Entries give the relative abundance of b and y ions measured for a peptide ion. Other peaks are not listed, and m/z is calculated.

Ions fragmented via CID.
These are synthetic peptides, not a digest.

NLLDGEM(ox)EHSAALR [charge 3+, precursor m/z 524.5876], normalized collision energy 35
- 175.1190 : 1 <y(1)+>
- 215.6423 : 1 <y(4)++>
- 228.1343 : 99 <b(2)+>
- 288.2030 : 2 <y(2)+>
- 327.6877 : 2 <y(6)++>
- 341.2183 : 86 <b(3)+>
- 359.2401 : 2 <y(3)+>
- 392.2090 : 4 <y(7)++>
- 430.2773 : 2 <y(4)+>
- 456.2453 : 16 <b(4)+>
- 513.2667 : 42 <b(5)+>
- 517.3093 : 4 <y(5)+>
- 530.2480 : 2 <y(9)++>
- 558.7587 : 88 <y(10)++>
- 571.7428 : 1 <b(10)++>
- 607.2614 : 15 <b(11)++>
- 616.2722 : 400 <y(11)++>
- 642.3093 : 2 <b(6)+>
- 654.3682 : 1 <y(6)+>
- 672.8143 : 999 <y(12)++>
- 729.3563 : 4 <y(13)++>
- 789.3447 : 2 <b(7)+>
- 918.3873 : 1 <b(8)+>
- 1231.5372 : 1 <y(11)+>

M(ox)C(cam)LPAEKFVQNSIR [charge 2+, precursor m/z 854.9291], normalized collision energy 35
- 288.2030 : 62 <y(2)+>
- 308.0733 : 186 <b(2)+>
- 375.2350 : 56 <y(3)+>
- 421.1574 : 278 <b(3)+>
- 432.2403 : 38 <y(7)++>
- 489.2780 : 73 <y(4)+>
- 496.2878 : 103 <y(8)++>
- 497.2303 : 99 <b(8)++>
- 518.2101 : 36 <b(4)+>
- 589.2473 : 63 <b(5)+>
- 596.3276 : 36 <y(10)++>
- 610.7938 : 66 <b(10)++>
- 617.3365 : 156 <y(5)+>
- 644.8541 : 247 <y(11)++>
- 701.3961 : 183 <y(12)++>
- 711.3312 : 137 <b(12)++>
- 716.4050 : 288 <y(6)+>
- 718.2899 : 117 <b(6)+>
- 781.4114 : 755 <y(13)++>
- 846.3848 : 999 <b(7)+>
- 863.4734 : 306 <y(7)+>
- 991.5684 : 187 <y(8)+>
- 993.4532 : 112 <b(8)+>
- 1092.5216 : 68 <b(9)+>
- 1120.6110 : 165 <y(9)+>
- 1191.6481 : 65 <y(10)+>
- 1220.5802 : 59 <b(10)+>
- 1288.7008 : 941 <y(11)+>
- 1334.6232 : 29 <b(11)+>
- 1401.7849 : 32 <y(12)+>
- 1421.6552 : 9 <b(12)+>
- 1534.7393 : 125 <b(13)+>
- 1561.8156 : 36 <y(13)+>

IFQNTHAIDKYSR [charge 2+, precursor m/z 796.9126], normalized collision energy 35
- 261.1598 : 91 <b(2)+>
- 262.1510 : 53 <y(2)+>
- 371.1876 : 23 <b(6)++>
- 389.2183 : 55 <b(3)+>
- 391.2138 : 72 <y(6)++>
- 406.7061 : 64 <b(7)++>
- 425.2143 : 111 <y(3)+>
- 463.2481 : 40 <b(8)++>
- 495.2618 : 99 <y(8)++>
- 503.2613 : 115 <b(4)+>
- 520.7616 : 88 <b(9)++>
- 545.7856 : 80 <y(9)++>
- 553.3093 : 999 <y(4)+>
- 584.8091 : 85 <b(10)++>
- 602.8071 : 106 <y(10)++>
- 604.3090 : 117 <b(5)+>
- 666.3408 : 62 <b(11)++>
- 668.3362 : 790 <y(5)+>
- 740.3706 : 423 <y(12)++>
- 741.3679 : 344 <b(6)+>
- 781.4203 : 468 <y(6)+>
- 812.4050 : 222 <b(7)+>
- 852.4574 : 539 <y(7)+>
- 925.4890 : 292 <b(8)+>
- 989.5163 : 406 <y(8)+>
- 1040.5160 : 549 <b(9)+>
- 1090.5640 : 269 <y(9)+>
- 1168.6110 : 79 <b(10)+>
- 1204.6069 : 223 <y(10)+>
- 1331.6743 : 27 <b(11)+>
- 1332.6655 : 13 <y(11)+>
- 1418.7063 : 54 <b(12)+>
- 1479.7339 : 14 <y(12)+>

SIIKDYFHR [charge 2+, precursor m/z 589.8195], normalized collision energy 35
- 175.1190 : 53 <y(1)+>
- 201.1234 : 105 <b(2)+>
- 279.1683 : 2 <b(5)++>
- 311.6584 : 4 <y(4)++>
- 312.1779 : 62 <y(2)+>
- 314.2074 : 59 <b(3)+>
- 369.1719 : 3 <y(5)++>
- 433.2194 : 264 <y(6)++>
- 434.2342 : 4 <b(7)++>
- 442.3024 : 21 <b(4)+>
- 459.2463 : 120 <y(3)+>
- 489.7614 : 883 <y(7)++>
- 502.7636 : 10 <b(8)++>
- 546.3035 : 44 <y(8)++>
- 557.3293 : 197 <b(5)+>
- 622.3096 : 435 <y(4)+>
- 720.3926 : 46 <b(6)+>
- 737.3365 : 999 <y(5)+>
- 865.4315 : 509 <y(6)+>
- 867.4611 : 45 <b(7)+>
- 978.5156 : 249 <y(7)+>
- 1004.5200 : 148 <b(8)+>
- 1091.5996 : 1 <y(8)+>